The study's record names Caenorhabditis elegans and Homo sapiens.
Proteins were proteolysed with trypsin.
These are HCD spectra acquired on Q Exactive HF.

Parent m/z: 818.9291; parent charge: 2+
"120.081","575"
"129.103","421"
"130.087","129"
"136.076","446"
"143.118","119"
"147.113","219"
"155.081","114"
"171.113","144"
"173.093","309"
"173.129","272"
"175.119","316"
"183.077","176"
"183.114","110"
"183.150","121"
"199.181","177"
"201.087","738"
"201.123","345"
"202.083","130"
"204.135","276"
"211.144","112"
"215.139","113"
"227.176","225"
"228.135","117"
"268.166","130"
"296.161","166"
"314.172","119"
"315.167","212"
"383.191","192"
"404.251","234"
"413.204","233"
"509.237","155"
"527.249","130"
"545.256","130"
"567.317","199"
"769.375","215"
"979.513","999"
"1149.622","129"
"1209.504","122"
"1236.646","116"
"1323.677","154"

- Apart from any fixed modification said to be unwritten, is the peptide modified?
  No, none.

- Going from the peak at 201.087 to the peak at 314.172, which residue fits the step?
  The gap amounts to 113.085; the matching residue is leucine or isoleucine (L/I) at residue mass 113.084.

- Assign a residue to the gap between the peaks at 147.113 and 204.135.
  Difference 57.022, in line with glycine (G) (residue mass 57.021).

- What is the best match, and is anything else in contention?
  EALSSGLPLSDYSLGK, probability 99%

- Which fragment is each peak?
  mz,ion
147.11,y1
204.14,y2
404.25,y4
567.32,y5
769.38,y7
979.51,y9
1149.62,y11
1236.65,y12
1323.68,y13
201.09,b2
314.17,b3
545.26,b6
129.10,y1-H2O
130.09,y1-NH3
183.08,b2-H2O
296.16,b3-H2O
383.19,b4-H2O
527.25,b6-H2O
173.09,a2
143.12,GL-CO internal
171.11,GL internal
173.13,LS-CO internal
183.11,LS-H2O internal
183.15,LP-CO internal
201.12,LS internal
211.14,LP internal
268.17,GLP internal
413.20,PLSD internal
136.08,Y immonium

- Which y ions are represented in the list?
  y1, y2, y4, y5, y7, y9, y11, y12 and y13.